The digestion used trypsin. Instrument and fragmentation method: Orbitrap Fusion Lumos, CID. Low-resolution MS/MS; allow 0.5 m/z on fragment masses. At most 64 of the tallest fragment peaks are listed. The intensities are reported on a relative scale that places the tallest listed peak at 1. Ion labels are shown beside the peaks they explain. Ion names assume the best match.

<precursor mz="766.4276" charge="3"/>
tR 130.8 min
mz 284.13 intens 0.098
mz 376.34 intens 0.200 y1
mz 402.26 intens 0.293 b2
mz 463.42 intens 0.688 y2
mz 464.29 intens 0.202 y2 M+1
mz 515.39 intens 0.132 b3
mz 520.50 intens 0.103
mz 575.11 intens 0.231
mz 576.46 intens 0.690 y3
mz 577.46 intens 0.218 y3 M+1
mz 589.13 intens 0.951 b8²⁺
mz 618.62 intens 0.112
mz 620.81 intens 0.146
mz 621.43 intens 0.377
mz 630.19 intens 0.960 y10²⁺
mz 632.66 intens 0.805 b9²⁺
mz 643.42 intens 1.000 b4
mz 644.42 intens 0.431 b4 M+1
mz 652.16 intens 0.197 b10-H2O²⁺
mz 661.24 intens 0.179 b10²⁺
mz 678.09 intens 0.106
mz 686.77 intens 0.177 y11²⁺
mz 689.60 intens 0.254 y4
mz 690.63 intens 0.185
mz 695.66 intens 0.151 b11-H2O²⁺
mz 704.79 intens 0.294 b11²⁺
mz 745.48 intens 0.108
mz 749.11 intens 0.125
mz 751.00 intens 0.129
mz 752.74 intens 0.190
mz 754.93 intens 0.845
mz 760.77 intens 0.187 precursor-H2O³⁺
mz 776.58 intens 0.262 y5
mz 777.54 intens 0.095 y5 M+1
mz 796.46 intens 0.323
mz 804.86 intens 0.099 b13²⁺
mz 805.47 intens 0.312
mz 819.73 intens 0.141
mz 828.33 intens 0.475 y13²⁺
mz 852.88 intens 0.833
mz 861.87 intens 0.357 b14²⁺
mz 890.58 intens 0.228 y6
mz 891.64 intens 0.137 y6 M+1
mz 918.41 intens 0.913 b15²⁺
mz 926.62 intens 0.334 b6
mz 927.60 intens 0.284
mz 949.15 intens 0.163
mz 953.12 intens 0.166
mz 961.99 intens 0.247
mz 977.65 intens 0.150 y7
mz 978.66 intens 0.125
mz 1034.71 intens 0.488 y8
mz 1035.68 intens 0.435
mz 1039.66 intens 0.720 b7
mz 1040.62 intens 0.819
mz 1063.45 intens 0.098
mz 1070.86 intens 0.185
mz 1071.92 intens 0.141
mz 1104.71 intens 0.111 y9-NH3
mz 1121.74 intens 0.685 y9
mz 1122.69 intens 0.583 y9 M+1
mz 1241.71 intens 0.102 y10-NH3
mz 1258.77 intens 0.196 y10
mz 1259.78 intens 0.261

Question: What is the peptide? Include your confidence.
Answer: [TMT6plex]-GDIQPWLHSGSNSLLSK[TMT6plex]
Match confidence: secure

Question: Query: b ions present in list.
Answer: b2, b3, b4, b6, b7, b8, b9, b10, b11, b13, b14 and b15.

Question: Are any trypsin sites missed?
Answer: No missed sites.